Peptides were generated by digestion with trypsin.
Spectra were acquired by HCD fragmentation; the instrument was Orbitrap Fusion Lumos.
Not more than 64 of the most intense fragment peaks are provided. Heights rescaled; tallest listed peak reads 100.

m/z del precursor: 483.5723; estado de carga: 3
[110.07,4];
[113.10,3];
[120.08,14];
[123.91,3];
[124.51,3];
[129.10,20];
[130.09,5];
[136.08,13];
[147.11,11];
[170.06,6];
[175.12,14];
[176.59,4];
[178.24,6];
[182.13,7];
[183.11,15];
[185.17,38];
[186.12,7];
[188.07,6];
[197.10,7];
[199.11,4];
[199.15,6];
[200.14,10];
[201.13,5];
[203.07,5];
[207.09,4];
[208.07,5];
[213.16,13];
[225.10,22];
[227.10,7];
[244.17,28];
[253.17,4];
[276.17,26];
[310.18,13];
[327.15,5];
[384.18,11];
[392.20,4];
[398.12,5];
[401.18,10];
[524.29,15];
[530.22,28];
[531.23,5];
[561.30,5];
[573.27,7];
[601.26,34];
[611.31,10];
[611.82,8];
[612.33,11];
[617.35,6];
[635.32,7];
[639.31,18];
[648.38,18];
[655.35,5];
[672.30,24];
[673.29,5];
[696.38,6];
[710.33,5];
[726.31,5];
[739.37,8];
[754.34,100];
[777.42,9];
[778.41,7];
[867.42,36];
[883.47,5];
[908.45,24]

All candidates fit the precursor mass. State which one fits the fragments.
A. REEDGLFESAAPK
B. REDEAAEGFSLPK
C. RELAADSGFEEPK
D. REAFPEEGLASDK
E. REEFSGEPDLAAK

Choose B, REDEAAEGFSLPK.

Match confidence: secure
Fragment annotation: 147.11 y1 | 244.17 y2 | 648.38 y6 | 777.42 y7 | 401.18 b3 | 530.22 b4 | 601.26 b5 | 672.30 b6 | 129.10 y1-H2O | 130.09 y1-NH3 | 573.27 a5 | 120.08 Imm-F